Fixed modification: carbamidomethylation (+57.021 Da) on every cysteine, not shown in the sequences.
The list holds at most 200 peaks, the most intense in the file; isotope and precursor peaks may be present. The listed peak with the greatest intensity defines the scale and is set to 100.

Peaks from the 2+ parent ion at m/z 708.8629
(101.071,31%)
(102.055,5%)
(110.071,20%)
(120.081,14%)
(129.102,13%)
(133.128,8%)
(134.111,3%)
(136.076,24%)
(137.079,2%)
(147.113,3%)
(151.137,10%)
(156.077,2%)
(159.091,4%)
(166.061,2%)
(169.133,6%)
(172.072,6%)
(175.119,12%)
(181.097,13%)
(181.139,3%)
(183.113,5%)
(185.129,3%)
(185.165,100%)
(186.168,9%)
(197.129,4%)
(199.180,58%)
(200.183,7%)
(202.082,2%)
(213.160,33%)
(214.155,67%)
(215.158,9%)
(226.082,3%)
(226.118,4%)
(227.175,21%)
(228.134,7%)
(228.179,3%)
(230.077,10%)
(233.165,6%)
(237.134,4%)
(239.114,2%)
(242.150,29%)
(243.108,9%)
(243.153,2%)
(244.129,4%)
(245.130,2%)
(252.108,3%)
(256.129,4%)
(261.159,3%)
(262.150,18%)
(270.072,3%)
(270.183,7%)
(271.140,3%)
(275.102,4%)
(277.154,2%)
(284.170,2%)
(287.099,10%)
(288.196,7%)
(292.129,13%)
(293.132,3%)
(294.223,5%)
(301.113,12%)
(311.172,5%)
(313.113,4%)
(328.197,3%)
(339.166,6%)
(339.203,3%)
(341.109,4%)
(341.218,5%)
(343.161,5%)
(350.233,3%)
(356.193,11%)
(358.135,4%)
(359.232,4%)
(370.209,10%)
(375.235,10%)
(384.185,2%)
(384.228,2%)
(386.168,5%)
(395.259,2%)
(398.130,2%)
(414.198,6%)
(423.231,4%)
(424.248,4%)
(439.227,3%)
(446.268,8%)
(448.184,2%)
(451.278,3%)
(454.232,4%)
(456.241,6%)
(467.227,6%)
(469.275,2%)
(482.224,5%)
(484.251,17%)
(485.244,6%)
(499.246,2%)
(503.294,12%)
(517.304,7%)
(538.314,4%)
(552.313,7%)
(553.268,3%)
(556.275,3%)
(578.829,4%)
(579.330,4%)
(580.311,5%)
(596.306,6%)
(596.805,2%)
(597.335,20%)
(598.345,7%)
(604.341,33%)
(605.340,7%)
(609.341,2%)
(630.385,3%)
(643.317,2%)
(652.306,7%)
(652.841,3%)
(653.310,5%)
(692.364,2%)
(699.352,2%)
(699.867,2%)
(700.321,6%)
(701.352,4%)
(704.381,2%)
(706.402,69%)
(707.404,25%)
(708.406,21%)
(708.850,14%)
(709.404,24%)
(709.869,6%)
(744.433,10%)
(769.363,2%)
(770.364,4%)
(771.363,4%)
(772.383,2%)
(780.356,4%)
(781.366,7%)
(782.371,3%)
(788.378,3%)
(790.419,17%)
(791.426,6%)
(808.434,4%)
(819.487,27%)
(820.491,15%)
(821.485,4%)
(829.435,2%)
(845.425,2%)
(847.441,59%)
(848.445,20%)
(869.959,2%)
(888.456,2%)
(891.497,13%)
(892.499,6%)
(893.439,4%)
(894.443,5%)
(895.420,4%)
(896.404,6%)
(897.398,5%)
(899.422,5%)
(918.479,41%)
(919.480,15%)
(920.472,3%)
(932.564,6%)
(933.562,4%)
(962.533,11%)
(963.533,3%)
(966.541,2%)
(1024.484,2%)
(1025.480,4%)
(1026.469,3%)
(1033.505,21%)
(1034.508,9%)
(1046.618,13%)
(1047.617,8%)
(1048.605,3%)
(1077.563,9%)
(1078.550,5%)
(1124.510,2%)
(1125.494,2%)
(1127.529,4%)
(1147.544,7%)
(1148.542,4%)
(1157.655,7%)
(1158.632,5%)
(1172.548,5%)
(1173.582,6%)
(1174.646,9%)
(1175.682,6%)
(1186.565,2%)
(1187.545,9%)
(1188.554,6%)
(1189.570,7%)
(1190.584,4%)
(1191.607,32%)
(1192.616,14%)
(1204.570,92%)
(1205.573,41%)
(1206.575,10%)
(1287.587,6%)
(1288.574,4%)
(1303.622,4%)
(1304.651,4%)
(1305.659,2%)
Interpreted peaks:
y1 +R 175.119
y2 +S 262.150
y3 +I 375.235
y4 +Q 503.294
y5 +T 604.341
y6 +W 790.419
y7 +G 847.441
y8 +A 918.479
y9 +D 1033.505
y10 +N 1147.544
y11 +G 1204.570
b2 +LV 213.160
b3 +G 270.183
b4 +N 384.228
b5 +D 499.246
y7-18 829.435
y11-18 1186.565
y11-17 1187.545
y12-18^2 643.317
b5-17 482.224
b10-18 1024.484
a2 185.165
internal VGN 271.140
internal GND 287.099
internal NDA 301.113
internal GNDA 358.135
internal VGND 386.168
imm(Q) 101.071
imm(W) 159.091
a2 isotope 186.168
y5 isotope 605.340
y6 isotope 791.426
y7 isotope 848.445
y8 isotope 919.480
y9 isotope 1034.508
y10 isotope 1148.542
y11-17 isotope 1188.554
y11 isotope 1205.573
y11 2nd isotope 1206.575
Top candidate: LVGNDAGWTQISR
Assignment confidence: secure
Modifications: none
Mass error: -3.2 ppm
Intensity explained: 37%
Protein match: 2-hydroxyacyl-CoA lyase 2 (ILVBL, A1L0T0)
Location: 544-556
Organism: Homo sapiens
Residues the ladder does not order: L1-V2

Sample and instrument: The biological source of the sample is Homo sapiens. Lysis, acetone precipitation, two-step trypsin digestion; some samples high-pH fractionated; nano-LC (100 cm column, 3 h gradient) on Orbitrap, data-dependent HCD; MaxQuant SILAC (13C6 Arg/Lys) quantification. Conditions of this sample: strain: HCA2-hTert; material: primary fibroblasts; genotype: ATG5 knockout; treatment: heavy SILAC labeling (13C6 Arg, 13C6 Lys); time: 4 days of labeling; medium: SILAC MEM with 15% dialyzed FBS; setting: confluent quiescent culture; fraction: 5. How were the ions fragmented? By HCD.